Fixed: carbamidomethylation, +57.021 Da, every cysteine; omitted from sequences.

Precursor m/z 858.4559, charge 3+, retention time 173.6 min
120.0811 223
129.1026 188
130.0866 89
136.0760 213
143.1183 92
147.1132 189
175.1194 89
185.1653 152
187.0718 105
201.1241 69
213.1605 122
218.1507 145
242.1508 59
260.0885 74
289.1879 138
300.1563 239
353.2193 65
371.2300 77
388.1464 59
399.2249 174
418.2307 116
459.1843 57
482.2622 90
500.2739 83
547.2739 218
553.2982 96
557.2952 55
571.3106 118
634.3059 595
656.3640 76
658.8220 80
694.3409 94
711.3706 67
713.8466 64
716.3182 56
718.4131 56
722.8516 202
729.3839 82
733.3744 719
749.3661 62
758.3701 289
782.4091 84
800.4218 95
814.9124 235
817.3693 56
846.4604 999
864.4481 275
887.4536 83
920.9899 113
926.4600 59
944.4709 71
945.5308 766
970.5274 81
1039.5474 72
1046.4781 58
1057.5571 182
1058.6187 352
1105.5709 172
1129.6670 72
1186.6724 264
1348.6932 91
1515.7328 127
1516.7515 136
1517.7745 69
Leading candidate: EGLVTAGTASGISDGAGALVLVSEEAAK (high)
Elemental formula: C109H185N29O42
Calculated monoisotopic mass: 2572.3232 Da
Bond coverage: 21 of 27
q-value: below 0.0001
From protein: Putative acetyl transferase (Bmat1, C6L8Q2)
Position in protein: 244-271
Order not fixed by the main ion series: E1-G2, G7-T8, S13-A16, G17-A18
Fragment assignments:
- y1, 147.1132
- y2, 218.1507
- y3, 289.1879
- y4, 418.2307
- y5, 547.2739
- y6, 634.3059
- y7, 733.3744
- y8, 846.4604
- y9, 945.5308
- y10, 1058.6187
- y12, 1186.6724
- b2, 187.0718
- b3, 300.1563
- b4, 399.2249
- b5, 500.2739
- b6, 571.3106
- b8, 729.3839
- b9, 800.4218
- b10, 887.4536
- b11, 944.4709
- b12, 1057.5571
- b18, 1515.7328
- y1-H2O, 129.1026
- y1-NH3, 130.0866
- y2-NH3, 201.1241
- b5-H2O, 482.2622
- b6-H2O, 553.2982
- b8-H2O, 711.3706
- b9-H2O, 782.4091
- b11-H2O, 926.4600
- b12-H2O, 1039.5474
- a4, 371.2300
- int. LV-CO, 185.1653
- int. LV, 213.1605
- int. GAL, 242.1508
- int. SDG, 260.0885

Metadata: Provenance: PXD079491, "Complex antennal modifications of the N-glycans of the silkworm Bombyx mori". Biological source: Bombyx mori. The digest was prepared with trypsin. MS/MS on Q Exactive HF, fragmentation by HCD.